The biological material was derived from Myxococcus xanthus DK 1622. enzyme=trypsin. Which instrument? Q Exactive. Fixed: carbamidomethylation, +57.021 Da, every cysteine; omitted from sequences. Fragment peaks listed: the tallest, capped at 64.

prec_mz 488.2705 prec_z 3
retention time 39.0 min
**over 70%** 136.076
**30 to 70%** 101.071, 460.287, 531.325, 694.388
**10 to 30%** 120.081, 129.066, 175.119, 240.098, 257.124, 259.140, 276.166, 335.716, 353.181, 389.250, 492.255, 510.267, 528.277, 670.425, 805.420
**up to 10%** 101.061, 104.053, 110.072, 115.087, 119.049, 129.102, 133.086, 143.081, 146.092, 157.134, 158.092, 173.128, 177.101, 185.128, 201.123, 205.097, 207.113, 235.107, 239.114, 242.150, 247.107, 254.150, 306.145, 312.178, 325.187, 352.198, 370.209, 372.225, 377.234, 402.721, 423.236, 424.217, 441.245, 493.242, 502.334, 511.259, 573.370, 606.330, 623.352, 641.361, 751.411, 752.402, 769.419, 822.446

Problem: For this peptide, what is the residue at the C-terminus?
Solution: Residue: arginine (R).

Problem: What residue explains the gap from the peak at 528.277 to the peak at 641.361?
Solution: With a residue mass of 113.084, leucine or isoleucine (L/I) matches the gap of 113.084.

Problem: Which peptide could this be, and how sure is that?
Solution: QQLASLQYAALTR
Certainty: 99%

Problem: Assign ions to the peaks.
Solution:
a1	101.071
AA-CO internal	115.087
immonium Y	136.076
AA internal	143.081
LA-CO internal	157.134
y1-NH3	158.092
SL-CO internal	173.128
y1	175.119
LA internal	185.128
SL internal	201.123
YA-CO internal	207.113
YA internal	235.107
b2-H2O	239.114
b2-NH3	240.098
QL internal	242.150
b2	257.124
y2-NH3	259.140
y2	276.166
YAA internal	306.145
b3-H2O	352.198
b3-NH3	353.181
b3	370.209
y3-NH3	372.225
y3	389.250
y7-H2O²⁺	402.721
b4-H2O	423.236
b4-NH3	424.217
b4	441.245
y4	460.287
b5-H2O	510.267
b5	528.277
y5	531.325
b6-H2O	623.352
b6	641.361
y6	694.388
b7-H2O	751.411
b7	769.419
y7-NH3	805.420
y7	822.446